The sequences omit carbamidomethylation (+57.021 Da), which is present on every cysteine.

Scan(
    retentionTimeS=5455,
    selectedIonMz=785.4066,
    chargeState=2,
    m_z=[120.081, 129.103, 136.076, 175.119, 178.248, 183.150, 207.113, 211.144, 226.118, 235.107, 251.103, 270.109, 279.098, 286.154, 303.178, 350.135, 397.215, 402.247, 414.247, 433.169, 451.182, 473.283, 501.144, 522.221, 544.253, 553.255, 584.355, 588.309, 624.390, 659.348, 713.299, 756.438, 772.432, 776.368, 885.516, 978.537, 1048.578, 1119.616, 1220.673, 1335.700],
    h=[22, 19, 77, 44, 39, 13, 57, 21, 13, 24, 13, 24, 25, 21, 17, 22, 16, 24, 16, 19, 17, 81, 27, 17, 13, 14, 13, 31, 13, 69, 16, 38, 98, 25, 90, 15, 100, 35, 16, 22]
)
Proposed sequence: AYDTAYLLADAINR [90%]
Calculated mass: 1568.7835 Da | Precursor error: +9.7 ppm | Cleavages seen: 11 of 13
Assignments:
- y1, 175.119
- y3, 402.247
- y4, 473.283
- y5, 588.309
- y6, 659.348
- y7, 772.432
- y8, 885.516
- y9, 1048.578
- y10, 1119.616
- y11, 1220.673
- y12, 1335.700
- b2, 235.107
- b3, 350.135
- b4, 451.182
- b5, 522.221
- b4-H2O, 433.169
- a2, 207.113
- int. YD-CO, 251.103
- int. YD, 279.098
- imm. Y, 136.076

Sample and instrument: Sample organism: Moorella thermoacetica ATCC 39073. Recorded for this sample: strain: ATCC 39073. Enzyme: trypsin. Recorded with HCD fragmentation (instrument: Orbitrap Fusion Lumos).